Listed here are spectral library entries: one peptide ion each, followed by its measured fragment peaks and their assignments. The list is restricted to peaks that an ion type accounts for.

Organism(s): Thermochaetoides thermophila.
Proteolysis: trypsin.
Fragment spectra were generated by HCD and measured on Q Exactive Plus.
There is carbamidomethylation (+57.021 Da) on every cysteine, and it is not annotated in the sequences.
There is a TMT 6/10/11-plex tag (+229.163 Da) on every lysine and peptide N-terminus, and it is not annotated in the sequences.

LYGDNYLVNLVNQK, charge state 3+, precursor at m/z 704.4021
-----
* 136.075, 392 [imm. Y]
* 200.139, 65 [internal NL-CO]
* 214.118, 87 [internal VN]
* 228.134, 45 [internal NL]
* 230.170, 133 [tag ion]
* 327.202, 87 [internal LVN]
* 343.253, 44 [b1]
* 376.275, 295 [y1]
* 487.306, 43 [y2-NH3]
* 504.333, 216 [y2]
* 506.315, 50 [b2]
* 601.349, 114 [y3-NH3]
* 618.376, 794 [y3]
* 678.365, 145 [b4]
* 700.418, 71 [y4-NH3]
* 717.445, 480 [y4]
* 792.408, 730 [b5]
* 830.529, 92 [y5]
* 944.571, 248 [y6]
* 955.469, 999 [b6]
* 1040.558, 36 [a7]
* 1043.639, 84 [y7]
* 1068.554, 494 [b7]
* 1167.622, 138 [b8]
* 1281.666, 128 [b9]
-----
Chance of being right: 0.99

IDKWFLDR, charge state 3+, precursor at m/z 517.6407
-----
* 120.080, 92 [imm. F]
* 158.092, 61 [y1-NH3]
* 175.119, 756 [y1]
* 230.170, 208 [tag ion]
* 273.119, 75 [y2-NH3]
* 408.272, 109 [b3 2+]
* 458.280, 193 [b2]
* 501.312, 210 [b4 2+]
* 511.638, 71 [precursor-H2O 3+]
* 547.320, 289 [y6 2+]
* 574.843, 270 [b5 2+]
* 604.834, 135 [y7 2+]
* 631.388, 139 [b6 2+]
* 688.901, 999 [b7 2+]
-----
Chance of being right: 0.99

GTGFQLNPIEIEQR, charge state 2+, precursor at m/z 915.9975
-----
* 120.080, 96 [imm. F]
* 175.119, 390 [y1]
* 230.170, 644 [tag ion]
* 287.191, 122 [b1]
* 303.177, 522 [y2]
* 340.184, 174 [internal PIE]
* 388.237, 154 [b2]
* 445.259, 105 [b3]
* 545.305, 212 [y4]
* 564.334, 117 [a4]
* 592.328, 216 [b4]
* 674.344, 138 [y5]
* 720.385, 477 [b5]
* 833.469, 352 [b6]
* 884.481, 522 [y7]
* 906.993, 151 [precursor-H2O 2+]
* 907.484, 533 [precursor-NH3 2+]
* 947.511, 999 [b7]
* 981.501, 120 [y8-NH3]
* 998.526, 292 [y8]
* 1111.605, 207 [y9]
* 1157.645, 157 [b9]
* 1239.661, 160 [y10]
* 1286.694, 228 [b10]
* 1443.752, 140 [y12]
* 1528.819, 121 [b12]
-----
Chance of being right: 0.99